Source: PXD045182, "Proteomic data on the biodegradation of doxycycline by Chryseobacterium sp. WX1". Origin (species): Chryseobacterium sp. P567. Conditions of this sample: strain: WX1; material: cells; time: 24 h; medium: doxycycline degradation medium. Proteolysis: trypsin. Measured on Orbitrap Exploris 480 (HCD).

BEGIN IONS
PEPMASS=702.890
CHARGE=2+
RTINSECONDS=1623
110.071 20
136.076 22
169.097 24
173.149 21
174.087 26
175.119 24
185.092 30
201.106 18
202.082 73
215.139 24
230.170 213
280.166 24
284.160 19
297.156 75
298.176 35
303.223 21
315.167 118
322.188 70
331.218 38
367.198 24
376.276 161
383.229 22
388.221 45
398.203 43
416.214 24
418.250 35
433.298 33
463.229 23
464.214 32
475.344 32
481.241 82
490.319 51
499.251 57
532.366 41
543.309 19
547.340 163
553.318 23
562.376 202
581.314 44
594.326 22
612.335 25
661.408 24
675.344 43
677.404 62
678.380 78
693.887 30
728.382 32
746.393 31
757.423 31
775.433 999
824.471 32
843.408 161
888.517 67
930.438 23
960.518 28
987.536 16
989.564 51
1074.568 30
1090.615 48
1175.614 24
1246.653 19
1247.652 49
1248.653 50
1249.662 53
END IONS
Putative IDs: {"NSLTTLPMGGGK(tmt)": 0.99}
Modified residues: a TMT 6/10/11-plex tag on K12 | Elemental formula: C57[13C]4H106N15[15N]O19S | Theoretical neutral mass: 1403.7645 Da | Observed mass: 1403.765 Da | Stretches of unproven order: N1-S2
Matched peaks: y1+ at 376.276, y2+ at 433.298, y3+ at 490.319, y4+ at 547.340, y5+ at 678.380, y6+ at 775.433, y6++ at 388.221, y7+ at 888.517, y8+ at 989.564, y9+ at 1090.615, b2+ at 202.082, b3+ at 315.167, b4+ at 416.214, b3-H2O+ at 297.156, b4-H2O+ at 398.203, b5-H2O+ at 499.251, b6-H2O+ at 612.335, a2+ at 174.087, prec-H2O++ at 693.887, int(LT) at 215.139, tag ion at 230.170